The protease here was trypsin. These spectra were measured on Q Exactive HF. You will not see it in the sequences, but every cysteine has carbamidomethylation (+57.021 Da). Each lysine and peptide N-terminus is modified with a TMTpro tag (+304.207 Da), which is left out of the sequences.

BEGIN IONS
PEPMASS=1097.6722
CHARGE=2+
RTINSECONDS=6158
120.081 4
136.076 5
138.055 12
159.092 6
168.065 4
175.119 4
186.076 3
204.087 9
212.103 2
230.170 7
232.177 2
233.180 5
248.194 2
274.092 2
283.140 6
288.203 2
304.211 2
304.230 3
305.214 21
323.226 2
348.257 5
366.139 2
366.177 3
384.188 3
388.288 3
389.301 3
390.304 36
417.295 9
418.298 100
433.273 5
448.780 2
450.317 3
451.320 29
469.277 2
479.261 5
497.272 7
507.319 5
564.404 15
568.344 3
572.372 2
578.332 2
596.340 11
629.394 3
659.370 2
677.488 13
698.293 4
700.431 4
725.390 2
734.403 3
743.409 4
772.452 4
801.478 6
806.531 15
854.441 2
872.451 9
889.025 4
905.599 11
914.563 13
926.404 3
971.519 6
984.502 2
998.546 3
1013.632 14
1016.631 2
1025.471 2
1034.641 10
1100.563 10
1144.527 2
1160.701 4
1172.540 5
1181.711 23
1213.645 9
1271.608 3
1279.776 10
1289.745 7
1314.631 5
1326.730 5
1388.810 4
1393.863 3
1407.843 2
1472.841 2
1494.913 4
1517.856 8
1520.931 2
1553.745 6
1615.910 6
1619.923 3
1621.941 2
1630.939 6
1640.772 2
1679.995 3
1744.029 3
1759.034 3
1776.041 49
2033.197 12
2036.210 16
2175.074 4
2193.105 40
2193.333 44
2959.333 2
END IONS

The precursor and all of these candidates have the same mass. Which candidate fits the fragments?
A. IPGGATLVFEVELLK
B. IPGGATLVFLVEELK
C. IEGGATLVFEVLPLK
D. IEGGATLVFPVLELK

A
Matches (b and y ions) = 24 for A, 18 for B, 6 for C and 10 for D.

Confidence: 0.99
Marked peaks: 451.320 y(1) | 564.404 y(2) | 677.488 y(3) | 806.531 y(4) | 905.599 y(5) | 1034.641 y(6) | 1181.711 y(7) | 1393.863 y(9) | 1494.913 y(10) | 1679.995 y(13) | 889.025 y(14)++ | 418.298 b(1) | 572.372 b(3) | 629.394 b(4) | 700.431 b(5) | 801.478 b(6) | 914.563 b(7) | 1013.632 b(8) | 1160.701 b(9) | 1289.745 b(10) | 1388.810 b(11) | 1517.856 b(12) | 1630.939 b(13) | 1744.029 b(14) | 1016.631 y(6)-H2O | 1759.034 y(14)-H2O | 390.304 a(1) | 212.103 PGG internal | 283.140 PGGA internal | 384.188 PGGAT internal | 497.272 PGGATL internal | 120.081 imm. F | 305.214 tag ion